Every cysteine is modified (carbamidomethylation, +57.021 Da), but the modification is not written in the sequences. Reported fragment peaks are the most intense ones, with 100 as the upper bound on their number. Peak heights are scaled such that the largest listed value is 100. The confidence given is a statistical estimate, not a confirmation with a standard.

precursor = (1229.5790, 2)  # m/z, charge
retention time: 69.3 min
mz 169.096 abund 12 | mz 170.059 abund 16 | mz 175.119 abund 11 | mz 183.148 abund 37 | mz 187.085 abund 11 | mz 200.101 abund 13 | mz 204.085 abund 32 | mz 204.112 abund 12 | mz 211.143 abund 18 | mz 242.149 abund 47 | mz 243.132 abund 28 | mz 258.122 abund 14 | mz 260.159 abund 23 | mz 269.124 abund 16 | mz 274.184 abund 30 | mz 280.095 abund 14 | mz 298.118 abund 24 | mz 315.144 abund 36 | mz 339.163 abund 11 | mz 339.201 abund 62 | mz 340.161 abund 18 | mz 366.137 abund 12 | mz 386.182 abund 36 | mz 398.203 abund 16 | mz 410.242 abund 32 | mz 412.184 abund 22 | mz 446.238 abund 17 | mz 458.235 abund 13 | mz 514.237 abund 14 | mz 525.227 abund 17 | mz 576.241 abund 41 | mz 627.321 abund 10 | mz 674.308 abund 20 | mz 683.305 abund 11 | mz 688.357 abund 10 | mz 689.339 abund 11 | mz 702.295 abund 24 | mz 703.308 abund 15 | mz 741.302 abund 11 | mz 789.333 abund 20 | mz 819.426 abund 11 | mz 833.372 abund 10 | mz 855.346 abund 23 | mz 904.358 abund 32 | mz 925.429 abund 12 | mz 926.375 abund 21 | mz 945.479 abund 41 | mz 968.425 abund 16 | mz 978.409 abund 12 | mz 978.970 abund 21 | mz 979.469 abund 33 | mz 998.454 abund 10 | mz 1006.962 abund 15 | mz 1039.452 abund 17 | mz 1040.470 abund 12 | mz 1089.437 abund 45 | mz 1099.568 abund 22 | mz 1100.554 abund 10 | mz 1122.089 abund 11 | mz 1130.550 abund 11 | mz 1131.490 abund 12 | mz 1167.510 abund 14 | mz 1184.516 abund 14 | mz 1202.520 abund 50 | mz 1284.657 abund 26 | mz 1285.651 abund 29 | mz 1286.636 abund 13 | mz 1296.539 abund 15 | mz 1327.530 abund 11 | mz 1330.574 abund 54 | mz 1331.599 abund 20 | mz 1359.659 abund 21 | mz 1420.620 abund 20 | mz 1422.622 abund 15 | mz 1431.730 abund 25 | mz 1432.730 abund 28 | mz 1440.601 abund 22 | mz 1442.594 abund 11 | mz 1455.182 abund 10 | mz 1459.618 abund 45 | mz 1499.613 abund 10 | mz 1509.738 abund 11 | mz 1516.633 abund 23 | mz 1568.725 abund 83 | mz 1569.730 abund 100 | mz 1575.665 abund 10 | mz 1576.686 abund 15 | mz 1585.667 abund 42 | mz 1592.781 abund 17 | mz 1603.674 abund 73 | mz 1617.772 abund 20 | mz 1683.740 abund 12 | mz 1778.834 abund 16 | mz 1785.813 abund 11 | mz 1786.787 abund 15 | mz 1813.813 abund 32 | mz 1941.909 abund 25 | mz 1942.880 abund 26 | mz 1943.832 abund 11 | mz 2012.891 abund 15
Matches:
1) YLCGAHSDGQLQEGSPIQAWQL (confidence 99%)
Calculated monoisotopic mass: 2457.1383 Da; Precursor error: +2.1 ppm; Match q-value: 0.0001; From protein: Polymeric immunoglobulin receptor (PIGR, P01833); Residues: 323-344; Specificity: one end was not made by the enzyme; Residues the ladder does not order: Y1-H6, G9-Q10, P16-I17, Q18-A19, Q21-L22
What each peak is: [(260.159, "y_2"), (446.238, "y_3"), (702.295, "b_6"), (789.333, "b_7"), (904.358, "b_8"), (1089.437, "b_10"), (1202.520, "b_11"), (1330.574, "b_12"), (1459.618, "b_13"), (1516.633, "b_14"), (1603.674, "b_15"), (1813.813, "b_17"), (2012.891, "b_19"), (1006.962, "b_19^2+"), (242.149, "y_2-H2O"), (243.132, "y_2-NH3"), (1184.516, "b_11-H2O"), (1442.594, "b_13-NH3"), (1499.613, "b_14-NH3"), (1585.667, "b_15-H2O"), (998.454, "b_19-NH3^2+"), (674.308, "a_6"), (1785.813, "a_17"), (339.201, "PIQ internal"), (386.182, "QAW internal"), (514.237, "QAWQ internal")]

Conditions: Source species: Homo sapiens. Recorded for this sample: material: saliva. Peptides were generated by digestion with trypsin. Fragmentation by HCD; spectra measured on Q Exactive.